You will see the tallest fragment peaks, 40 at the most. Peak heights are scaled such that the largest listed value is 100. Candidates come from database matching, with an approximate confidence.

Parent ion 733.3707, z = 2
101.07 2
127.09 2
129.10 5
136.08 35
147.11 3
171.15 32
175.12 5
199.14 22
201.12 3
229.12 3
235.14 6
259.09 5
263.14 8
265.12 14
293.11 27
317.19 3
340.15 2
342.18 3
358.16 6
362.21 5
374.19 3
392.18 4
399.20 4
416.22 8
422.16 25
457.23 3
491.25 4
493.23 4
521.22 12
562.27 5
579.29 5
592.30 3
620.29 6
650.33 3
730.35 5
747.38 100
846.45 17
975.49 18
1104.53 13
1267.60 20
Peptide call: VVYEEVPAYGPSR (near certain)
Error: +1.3 ppm
Intensity explained: 95%
Bonds covered: 9 of 12
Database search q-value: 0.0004
Protein match: Chorion protein S15 (Cp15, P07185)
Protein positions: 42-54
Species: Drosophila melanogaster
Neutral mass: 1464.727 Da
Residues the ladder does not order: G10-S12
Peaks accounted for: 136.08 = imm. Y, 171.15 = a_2, 175.12 = y_1, 199.14 = b_2, 201.12 = internal EV-CO, 229.12 = internal EV, 235.14 = internal VY-CO, 259.09 = internal EE, 263.14 = internal VY, 265.12 = internal YE-CO, 293.11 = internal YE, 340.15 = internal EEV-H2O, 342.18 = y_3-NH3, 358.16 = internal EEV, 362.21 = b_3, 374.19 = y_7++, 392.18 = internal VYE, 399.20 = y_4-NH3, 416.22 = y_4, 422.16 = internal YEE, 491.25 = b_4, 521.22 = internal VYEE, 562.27 = y_5-NH3, 579.29 = y_5, 592.30 = a_5, 620.29 = b_5, 650.33 = y_6, 730.35 = y_7-NH3, 747.38 = y_7, 846.45 = y_8, 975.49 = y_9, 1104.53 = y_10, 1267.60 = y_11

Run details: Origin (species): Drosophila melanogaster. The sample: strain: w1118; material: ovary; genotype: wild type (control); time: 3-5 days old; treatment: Nxf3 immunoprecipitation; extract: anti-Nxf3 immunoprecipitate, on-bead trypsin digest. Proteolysis: trypsin. The measurements used Q Exactive HF as the mass spectrometer and HCD for fragmentation.